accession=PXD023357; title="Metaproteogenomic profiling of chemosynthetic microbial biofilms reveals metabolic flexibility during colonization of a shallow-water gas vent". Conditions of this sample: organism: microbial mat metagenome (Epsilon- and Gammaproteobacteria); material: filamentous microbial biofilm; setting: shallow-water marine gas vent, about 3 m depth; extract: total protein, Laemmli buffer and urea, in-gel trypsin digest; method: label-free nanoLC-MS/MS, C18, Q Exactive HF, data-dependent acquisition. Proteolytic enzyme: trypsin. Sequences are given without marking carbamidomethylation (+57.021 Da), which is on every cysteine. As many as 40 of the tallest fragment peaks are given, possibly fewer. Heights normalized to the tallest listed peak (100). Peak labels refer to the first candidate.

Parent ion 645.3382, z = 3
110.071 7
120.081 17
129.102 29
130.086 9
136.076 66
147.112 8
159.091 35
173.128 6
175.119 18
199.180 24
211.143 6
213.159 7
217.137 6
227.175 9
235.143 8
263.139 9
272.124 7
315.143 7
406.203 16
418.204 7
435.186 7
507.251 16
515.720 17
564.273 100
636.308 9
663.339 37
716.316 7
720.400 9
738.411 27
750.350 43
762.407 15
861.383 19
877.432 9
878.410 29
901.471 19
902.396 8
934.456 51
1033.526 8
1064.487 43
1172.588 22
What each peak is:
mz,ion
175.119,y1 +R
406.203,y4 +GSS
507.251,y5 +T
564.273,y6 +G
663.339,y7 +V
762.407,y8 +V
877.432,y9 +D
934.456,y10 +G
1033.526,y11 +V
738.411,b7
901.471,b8 +Y
1172.588,b11 +VGD
720.400,b7-H2O
211.143,PL internal
213.159,LV internal
235.143,VY-CO internal
263.139,VY internal
272.124,VGD internal
435.186,YVGD internal
136.076,immonium Y
Match: EKGNPLVYVGDVVGTGSSR (99%)
Formula: C83H136N24O29
Measured neutral mass: 1932.993 Da
Order not fixed by the main ion series: E1-V7, G16-S18